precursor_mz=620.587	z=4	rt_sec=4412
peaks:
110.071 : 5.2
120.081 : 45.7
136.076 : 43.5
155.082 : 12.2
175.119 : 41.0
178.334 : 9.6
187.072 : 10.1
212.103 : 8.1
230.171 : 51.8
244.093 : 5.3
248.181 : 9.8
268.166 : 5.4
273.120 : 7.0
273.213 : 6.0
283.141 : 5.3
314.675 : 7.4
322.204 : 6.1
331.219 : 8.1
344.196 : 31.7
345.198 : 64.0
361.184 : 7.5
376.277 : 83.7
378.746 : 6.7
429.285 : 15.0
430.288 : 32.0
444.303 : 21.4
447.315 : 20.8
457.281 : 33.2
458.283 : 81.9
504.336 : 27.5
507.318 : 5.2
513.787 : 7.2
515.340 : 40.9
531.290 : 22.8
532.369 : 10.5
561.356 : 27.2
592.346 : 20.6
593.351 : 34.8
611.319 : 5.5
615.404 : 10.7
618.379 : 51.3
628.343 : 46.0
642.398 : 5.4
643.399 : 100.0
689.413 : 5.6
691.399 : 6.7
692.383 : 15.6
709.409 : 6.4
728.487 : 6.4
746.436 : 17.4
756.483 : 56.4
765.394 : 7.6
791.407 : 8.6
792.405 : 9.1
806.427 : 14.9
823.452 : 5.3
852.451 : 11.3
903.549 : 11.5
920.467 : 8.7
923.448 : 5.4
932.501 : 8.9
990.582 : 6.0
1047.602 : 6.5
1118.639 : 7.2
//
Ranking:
1) (+229.16)-TLAQLFSGAQTAEGEGAGGGAK(+229.16): 0.99
Modifications: a TMT 6/10/11-plex tag on the N-terminus and a TMT 6/10/11-plex tag on K22 | Elemental formula: C101[13C]8H177N27[15N]2O36 | Share of listed intensity explained: 50% | Bond coverage: 17 of 21 | Protein's organism: Homo sapiens | Precursor neutral mass: 2478.319 Da
Marked peaks: 120.08 = Imm-F, 187.07 = internal EG, 230.17 = whole tag, 244.09 = internal GEG, 331.22 = b1, 376.28 = y1, 430.29 = y2-17, 444.30 = b2, 447.32 = y2, 504.34 = y3, 515.34 = b3, 561.36 = y4, 615.40 = a4, 618.38 = y5, 643.40 = b4, 689.41 = y6, 728.49 = a5, 746.44 = y7, 756.48 = b5, 903.55 = b6, 932.50 = y9, 990.58 = b7, 1047.60 = b8, 1118.64 = b9

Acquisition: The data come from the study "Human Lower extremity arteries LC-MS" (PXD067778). Source organism: Homo sapiens. Enzyme used for proteolysis: trypsin. Instrument: TripleTOF 5600, HCD.